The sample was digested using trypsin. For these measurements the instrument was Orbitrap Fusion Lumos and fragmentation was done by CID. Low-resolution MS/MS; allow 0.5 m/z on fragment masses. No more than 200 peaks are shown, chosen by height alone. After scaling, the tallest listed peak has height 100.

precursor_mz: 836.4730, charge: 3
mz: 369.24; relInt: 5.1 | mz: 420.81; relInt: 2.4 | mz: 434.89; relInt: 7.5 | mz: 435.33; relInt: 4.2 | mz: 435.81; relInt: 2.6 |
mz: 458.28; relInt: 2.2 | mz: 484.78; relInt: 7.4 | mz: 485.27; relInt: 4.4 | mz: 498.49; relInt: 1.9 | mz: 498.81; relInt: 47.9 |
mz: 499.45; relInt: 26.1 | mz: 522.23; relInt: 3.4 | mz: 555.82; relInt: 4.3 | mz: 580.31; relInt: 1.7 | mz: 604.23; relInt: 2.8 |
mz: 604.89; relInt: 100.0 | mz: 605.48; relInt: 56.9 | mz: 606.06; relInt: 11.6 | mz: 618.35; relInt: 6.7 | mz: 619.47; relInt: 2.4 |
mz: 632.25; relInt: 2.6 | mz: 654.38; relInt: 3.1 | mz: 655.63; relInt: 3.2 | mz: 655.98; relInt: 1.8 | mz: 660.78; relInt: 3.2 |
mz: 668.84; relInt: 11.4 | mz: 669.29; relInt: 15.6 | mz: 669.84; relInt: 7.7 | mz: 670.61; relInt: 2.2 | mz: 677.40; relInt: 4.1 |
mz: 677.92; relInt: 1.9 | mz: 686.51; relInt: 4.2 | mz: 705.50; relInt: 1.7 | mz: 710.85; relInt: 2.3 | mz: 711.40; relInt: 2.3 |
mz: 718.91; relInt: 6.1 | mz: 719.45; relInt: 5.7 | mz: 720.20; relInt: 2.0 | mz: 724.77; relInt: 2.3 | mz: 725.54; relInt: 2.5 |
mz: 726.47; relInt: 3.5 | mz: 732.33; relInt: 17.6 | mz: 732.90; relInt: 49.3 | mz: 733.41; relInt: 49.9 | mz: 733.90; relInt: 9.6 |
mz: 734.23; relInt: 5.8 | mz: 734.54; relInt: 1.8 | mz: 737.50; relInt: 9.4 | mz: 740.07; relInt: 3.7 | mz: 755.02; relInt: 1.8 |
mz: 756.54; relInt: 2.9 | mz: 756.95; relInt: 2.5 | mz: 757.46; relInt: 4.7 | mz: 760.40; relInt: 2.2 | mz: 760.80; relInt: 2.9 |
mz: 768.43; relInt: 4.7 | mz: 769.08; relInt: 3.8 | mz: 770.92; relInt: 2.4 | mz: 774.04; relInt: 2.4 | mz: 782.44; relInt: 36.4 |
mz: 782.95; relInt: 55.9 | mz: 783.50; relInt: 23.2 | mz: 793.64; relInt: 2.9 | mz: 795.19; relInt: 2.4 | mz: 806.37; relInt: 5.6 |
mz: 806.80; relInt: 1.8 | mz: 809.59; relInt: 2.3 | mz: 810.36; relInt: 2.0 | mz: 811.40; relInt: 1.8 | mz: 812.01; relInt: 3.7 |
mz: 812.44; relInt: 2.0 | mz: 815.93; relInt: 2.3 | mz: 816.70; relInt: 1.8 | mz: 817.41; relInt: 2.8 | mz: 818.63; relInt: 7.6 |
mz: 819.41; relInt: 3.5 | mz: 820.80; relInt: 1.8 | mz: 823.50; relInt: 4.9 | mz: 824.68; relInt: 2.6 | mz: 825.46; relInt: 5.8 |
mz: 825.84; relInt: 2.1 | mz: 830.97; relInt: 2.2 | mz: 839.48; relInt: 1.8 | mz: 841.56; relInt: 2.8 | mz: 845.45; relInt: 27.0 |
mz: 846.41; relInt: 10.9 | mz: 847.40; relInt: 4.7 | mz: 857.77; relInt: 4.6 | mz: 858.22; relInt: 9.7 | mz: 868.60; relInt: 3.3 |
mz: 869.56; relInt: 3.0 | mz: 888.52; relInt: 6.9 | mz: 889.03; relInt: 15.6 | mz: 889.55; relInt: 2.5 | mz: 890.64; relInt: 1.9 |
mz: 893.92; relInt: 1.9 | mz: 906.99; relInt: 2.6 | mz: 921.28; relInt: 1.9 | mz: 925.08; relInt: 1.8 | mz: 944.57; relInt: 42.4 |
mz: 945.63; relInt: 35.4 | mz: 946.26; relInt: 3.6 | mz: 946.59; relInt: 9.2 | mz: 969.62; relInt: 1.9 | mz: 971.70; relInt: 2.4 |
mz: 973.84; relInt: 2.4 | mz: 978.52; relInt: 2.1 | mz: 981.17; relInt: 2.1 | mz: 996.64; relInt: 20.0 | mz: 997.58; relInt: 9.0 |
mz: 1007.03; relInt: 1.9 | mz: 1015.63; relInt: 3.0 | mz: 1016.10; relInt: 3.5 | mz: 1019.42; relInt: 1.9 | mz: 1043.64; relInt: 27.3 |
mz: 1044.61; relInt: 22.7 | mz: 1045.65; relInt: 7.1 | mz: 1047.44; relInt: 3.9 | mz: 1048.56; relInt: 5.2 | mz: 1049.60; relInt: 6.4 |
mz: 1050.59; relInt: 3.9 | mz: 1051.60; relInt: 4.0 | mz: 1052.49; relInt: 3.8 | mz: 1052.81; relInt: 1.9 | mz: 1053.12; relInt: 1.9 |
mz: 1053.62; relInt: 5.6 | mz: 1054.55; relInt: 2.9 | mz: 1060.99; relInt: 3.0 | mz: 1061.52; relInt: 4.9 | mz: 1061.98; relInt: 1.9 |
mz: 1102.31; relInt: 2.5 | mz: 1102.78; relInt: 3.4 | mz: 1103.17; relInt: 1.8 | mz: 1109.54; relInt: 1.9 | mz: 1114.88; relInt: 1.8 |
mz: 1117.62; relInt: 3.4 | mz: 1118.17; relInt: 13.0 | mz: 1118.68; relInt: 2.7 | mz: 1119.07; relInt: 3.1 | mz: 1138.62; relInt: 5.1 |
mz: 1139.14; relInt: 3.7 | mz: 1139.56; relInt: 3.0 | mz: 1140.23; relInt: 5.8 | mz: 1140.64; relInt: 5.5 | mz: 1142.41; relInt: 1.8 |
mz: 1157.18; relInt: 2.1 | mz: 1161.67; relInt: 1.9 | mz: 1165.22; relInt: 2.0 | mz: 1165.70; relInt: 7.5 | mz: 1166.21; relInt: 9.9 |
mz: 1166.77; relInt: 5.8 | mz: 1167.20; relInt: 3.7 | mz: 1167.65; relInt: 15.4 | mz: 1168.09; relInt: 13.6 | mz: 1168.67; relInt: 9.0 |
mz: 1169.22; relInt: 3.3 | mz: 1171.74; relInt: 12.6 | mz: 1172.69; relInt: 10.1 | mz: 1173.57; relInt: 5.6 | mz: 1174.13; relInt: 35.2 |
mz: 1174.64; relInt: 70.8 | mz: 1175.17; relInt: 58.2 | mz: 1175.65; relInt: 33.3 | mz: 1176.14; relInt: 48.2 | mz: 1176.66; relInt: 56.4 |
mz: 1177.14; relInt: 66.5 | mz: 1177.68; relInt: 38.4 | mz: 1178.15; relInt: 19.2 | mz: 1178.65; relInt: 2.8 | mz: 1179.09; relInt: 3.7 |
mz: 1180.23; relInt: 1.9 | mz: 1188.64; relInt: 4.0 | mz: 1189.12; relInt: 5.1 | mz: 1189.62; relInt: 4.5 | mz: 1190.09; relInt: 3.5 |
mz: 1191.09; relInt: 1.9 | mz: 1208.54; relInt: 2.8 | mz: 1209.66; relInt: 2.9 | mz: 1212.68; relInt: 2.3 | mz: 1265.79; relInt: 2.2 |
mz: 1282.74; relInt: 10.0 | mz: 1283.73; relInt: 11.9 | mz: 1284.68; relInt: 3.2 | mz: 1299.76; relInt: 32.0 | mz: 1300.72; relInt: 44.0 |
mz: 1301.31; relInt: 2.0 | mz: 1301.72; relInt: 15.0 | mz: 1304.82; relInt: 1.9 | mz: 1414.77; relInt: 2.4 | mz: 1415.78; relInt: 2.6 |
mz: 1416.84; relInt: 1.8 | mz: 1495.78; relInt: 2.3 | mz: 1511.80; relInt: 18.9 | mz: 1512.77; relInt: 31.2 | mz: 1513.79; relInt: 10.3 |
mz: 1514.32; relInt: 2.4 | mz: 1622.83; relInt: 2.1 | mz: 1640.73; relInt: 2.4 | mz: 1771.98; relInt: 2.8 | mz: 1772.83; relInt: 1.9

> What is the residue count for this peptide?
The peptide is 16 residues long.

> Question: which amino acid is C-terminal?
Arginine, written R.

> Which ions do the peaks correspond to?
458.28: y4 | 618.35: y5 +C(cam) | 732.33: y6 +N | 845.45: y7 +I | 944.57: y8 +V | 1043.64: y9 +V | 1171.74: y10 +Q | 1299.76: y11 +Q | 1414.77: y12 +D | 1511.80: y13 +P | 737.50: b1 +(tmtpro)-K(tmtpro) | 868.60: b2 +M | 996.64: b3 +Q | 498.81: b3++ | 604.89: b5++ +PD | 669.29: b6++ +Q | 733.41: b7++ +Q | 782.44: b8++ +V | 1167.65: b15++ | 1282.74: y11-NH3 | 619.47: y5 13C | 846.41: y7 13C | 997.58: b3 13C | 1044.61: y9 13C | 1172.69: y10 13C | 1415.78: y12 13C

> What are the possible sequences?
(tmtpro)-K(tmtpro)MQPDQQVVINC(cam)AIVR
Chance of being right: 99%

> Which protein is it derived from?
Vasodilator-stimulated phosphoprotein (VASP, P50552), residues 53 to 68.

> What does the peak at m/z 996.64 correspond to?
It is b3 at m/z 996.64: the first 3 residues (KMQ), charge 1+.

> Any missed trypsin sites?
Total missed: 1 (after K1).

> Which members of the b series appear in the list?
b1, b2, b3, b5, b6, b7, b8 and b15.